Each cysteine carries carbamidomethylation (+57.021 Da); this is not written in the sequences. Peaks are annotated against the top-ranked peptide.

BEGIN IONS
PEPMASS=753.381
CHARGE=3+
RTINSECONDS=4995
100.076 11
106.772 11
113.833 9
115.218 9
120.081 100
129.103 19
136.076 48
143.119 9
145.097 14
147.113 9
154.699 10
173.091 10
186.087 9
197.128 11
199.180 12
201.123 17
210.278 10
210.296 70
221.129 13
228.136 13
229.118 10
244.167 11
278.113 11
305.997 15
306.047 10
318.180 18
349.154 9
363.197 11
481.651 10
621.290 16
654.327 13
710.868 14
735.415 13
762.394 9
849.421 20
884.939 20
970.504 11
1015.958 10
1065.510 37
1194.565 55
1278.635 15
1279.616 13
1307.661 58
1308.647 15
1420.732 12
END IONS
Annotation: 363.197 (y3) | 621.290 (y5) | 1065.510 (y9) | 1194.565 (y10) | 654.327 (y11++) | 1420.732 (y12) | 710.868 (y12++) | 849.421 (y14++) | 884.939 (y15++) | 173.091 (b2) | 1307.661 (b12) | 145.097 (a2) | 186.087 (int. AN) | 278.113 (int. NY) | 318.180 (int. FGL) | 349.154 (int. ANY) | 120.081 (immonium F) | 136.076 (immonium Y)
Proposed peptides:
1. ATFGLANYILENTTKEETSR (confidence 0.99)
PTMs: none
Molecular formula: C98H156N26O35

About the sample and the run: Source species: Clostridioides difficile 630. Sample details: strain: 630; material: spores; extract: total spore proteins, urea 8 M. Proteolytic enzyme: trypsin. Run on Q Exactive HF, fragmented with HCD.